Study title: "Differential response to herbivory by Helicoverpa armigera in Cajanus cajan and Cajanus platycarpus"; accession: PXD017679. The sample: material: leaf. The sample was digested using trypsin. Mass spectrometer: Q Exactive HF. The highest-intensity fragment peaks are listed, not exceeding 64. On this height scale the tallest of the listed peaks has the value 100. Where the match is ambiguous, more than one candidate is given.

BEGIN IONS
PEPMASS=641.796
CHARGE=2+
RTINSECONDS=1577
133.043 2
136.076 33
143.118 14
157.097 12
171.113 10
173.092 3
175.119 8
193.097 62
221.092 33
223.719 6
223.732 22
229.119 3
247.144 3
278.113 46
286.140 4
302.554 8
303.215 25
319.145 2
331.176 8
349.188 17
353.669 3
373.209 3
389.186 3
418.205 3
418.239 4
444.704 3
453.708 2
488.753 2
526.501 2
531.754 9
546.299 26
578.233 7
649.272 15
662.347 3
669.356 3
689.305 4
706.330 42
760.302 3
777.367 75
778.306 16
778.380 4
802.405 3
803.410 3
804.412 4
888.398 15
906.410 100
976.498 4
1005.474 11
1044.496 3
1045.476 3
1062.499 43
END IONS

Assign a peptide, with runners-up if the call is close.
- GYGVEAC(+57.02)GADRK | firm

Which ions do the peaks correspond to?
303.215 → y2
418.239 → y3
546.299 → y5
706.330 → y6
353.669 → y6^2
777.367 → y7
389.186 → y7^2
906.410 → y8
453.708 → y8^2
1005.474 → y9
1062.499 → y10
531.754 → y10^2
221.092 → b2
278.113 → b3
689.305 → y6-17
888.398 → y8-18
444.704 → y8-18^2
1044.496 → y10-18
1045.476 → y10-17
193.097 → a2
157.097 → internal-GV
229.119 → internal-VE
286.140 → internal-GVE
133.043 → Imm-C(cam)
136.076 → Imm-Y

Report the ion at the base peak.
The ion observed at m/z 906.410 is y8. It represents the last 8 residues (EACGADRK), charge 1+.

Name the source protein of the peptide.
Pyruvate dehydrogenase E1 component subunit alpha (KK1_042470, A0A151R1D0), residues 379 to 390.

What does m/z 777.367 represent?
The ion y7 gives the peak at m/z 777.367; it corresponds to the last 7 residues (ACGADRK), charge 1+.

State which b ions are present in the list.
b2 and b3.